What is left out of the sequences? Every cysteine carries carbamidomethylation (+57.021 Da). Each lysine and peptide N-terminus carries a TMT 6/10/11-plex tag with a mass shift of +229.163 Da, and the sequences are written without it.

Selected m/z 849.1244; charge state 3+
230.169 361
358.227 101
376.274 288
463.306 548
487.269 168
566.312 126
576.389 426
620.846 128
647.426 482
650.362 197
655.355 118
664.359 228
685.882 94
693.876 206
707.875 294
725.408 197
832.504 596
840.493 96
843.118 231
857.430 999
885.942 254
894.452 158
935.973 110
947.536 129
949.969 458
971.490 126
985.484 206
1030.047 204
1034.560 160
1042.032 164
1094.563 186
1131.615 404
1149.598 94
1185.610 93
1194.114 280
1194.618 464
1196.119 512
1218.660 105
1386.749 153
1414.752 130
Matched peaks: 230.169 whole tag | 358.227 b1 | 376.274 y1 | 463.306 y2 | 487.269 b2 | 566.312 y9 2+ | 576.389 y3 | 620.846 b9 2+ | 647.426 y4 | 655.355 b10-H2O 2+ | 664.359 b10 2+ | 707.875 b11 2+ | 725.408 b4-NH3 | 832.504 y6 | 843.118 prec-H2O 3+ | 857.430 b14 2+ | 885.942 b15 2+ | 947.536 y7 | 949.969 b16 2+ | 985.484 b17 2+ | 1030.047 y18 2+ | 1034.560 y8 | 1042.032 b18 2+ | 1094.563 y19 2+ | 1131.615 y9 | 1386.749 a11 | 1414.752 b11
Match: QEVRPSVTNSSPSDGQALSK
Estimated confidence: 99%
Alternatives: n/a
PTMs: only the fixed ones
Elemental formula: C101[13C]8H183N29[15N]2O38
Monoisotopic mass: 2544.3549 Da
Cleavages seen: 13 of 19
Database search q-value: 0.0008
Protein: Long-chain-fatty-acid--CoA ligase ACSBG1 (ACSBG1, A0ABI7Z3X1)
Species: Felis catus

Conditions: The sample was sourced from Felis catus. Recorded for this sample: material: kidney cortex. Protease for the digest: trypsin. Measurements were performed with Orbitrap Fusion Lumos as the instrument.